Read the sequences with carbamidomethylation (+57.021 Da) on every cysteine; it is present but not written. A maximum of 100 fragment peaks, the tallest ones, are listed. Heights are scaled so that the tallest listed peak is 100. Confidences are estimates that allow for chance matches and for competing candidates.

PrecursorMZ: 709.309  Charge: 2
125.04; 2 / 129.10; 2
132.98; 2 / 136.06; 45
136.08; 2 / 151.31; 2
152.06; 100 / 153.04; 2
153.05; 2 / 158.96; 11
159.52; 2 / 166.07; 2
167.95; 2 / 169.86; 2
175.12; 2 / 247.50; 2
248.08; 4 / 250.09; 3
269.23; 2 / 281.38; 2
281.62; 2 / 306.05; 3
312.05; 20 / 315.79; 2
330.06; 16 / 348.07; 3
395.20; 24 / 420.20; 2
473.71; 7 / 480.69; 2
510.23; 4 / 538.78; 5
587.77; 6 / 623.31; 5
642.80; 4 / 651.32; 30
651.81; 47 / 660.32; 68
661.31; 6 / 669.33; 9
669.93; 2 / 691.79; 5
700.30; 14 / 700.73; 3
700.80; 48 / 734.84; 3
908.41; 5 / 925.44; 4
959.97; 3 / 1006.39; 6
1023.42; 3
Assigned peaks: {"136.08": "imm(Y)", "175.12": "y1", "395.20": "y3", "473.71": "y7^2+", "510.23": "y4", "538.78": "y9-H3PO4^2+", "587.77": "y9^2+", "623.31": "y5", "660.32": "precursor-H3PO4^2+", "700.30": "precursor-H2O^2+", "700.80": "precursor-NH3^2+", "925.44": "b8-H3PO4", "1006.39": "b8-NH3", "1023.42": "b8"}
Rank 1: QDLDRS[Phospho]IDYGR
Match probability: 0.99
Alternative assignments: -
Modified residues: phosphorylation on S6
Share of listed intensity explained: 36%
Bonds covered: 6 of 10

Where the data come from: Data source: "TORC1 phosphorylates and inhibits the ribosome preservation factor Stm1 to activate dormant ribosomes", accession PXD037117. The study covers Saccharomyces cerevisiae and Homo sapiens. Recorded for this sample: extract: phosphopeptides (Fe(III)-IMAC enrichment). Source instrument: Orbitrap Fusion Lumos.